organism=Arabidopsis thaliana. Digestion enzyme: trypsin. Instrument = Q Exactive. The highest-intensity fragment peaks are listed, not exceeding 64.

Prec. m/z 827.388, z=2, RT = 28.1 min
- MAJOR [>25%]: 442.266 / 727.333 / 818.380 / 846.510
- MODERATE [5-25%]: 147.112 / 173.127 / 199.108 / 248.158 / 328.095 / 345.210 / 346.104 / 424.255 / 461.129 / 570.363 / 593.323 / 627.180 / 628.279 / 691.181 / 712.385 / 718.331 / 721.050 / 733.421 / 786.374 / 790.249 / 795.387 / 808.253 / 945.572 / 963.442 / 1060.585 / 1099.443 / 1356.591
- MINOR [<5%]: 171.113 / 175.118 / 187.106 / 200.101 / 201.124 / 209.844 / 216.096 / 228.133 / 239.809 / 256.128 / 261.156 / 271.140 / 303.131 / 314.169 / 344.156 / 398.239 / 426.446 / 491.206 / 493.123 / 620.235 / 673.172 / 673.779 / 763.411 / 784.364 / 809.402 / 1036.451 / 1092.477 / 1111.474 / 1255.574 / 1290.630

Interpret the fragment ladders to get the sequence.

Precursor (2+) at m/z 827.388: neutral mass 1652.761 Da.

y series (read from the C-terminus; start 19.018, water plus a proton):
y1 147.112: +128.094 = K
y2 248.158: +101.046 = T
y3 345.210: +97.052 = P
y4 442.266: +97.056 = P
y5 570.363: +128.097 = K
y6 733.421: +163.058 = Y
y7 846.510: +113.089 = L/I
y8 945.572: +99.062 = V
y9 1060.585: +115.013 = D
y11 1290.630: +230.045 = tentatively D + D
Going from the last y ion to the whole peptide (MH+): 363.14 = a gap that this step does not resolve

That gives <363.14><230.045>DVLYKPPTK; these steps do not settle the rest. I and L are not distinguished.

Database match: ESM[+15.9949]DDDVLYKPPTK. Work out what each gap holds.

- ESM[+15.9949]: calculated 363.110, observed 363.14
- DD: calculated 230.054, observed 230.045
Its calculated mass is 1652.760 Da, and the precursor gives 1652.761.

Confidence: secure
Matched peaks: {"147.112": "y1", "171.113": "internal PT-CO", "199.108": "internal PT", "248.158": "y2", "345.210": "y3", "346.104": "b3-H2O", "424.255": "y4-H2O", "442.266": "y4", "461.129": "b4-H2O", "493.123": "internal M[+15.9949]DDD", "570.363": "y5", "691.181": "b6-H2O", "733.421": "y6", "790.249": "b7-H2O", "795.387": "p-CH4SO++", "808.253": "b7", "818.380": "p-H2O++", "846.510": "y7", "945.572": "y8", "1060.585": "y9", "1290.630": "y11"}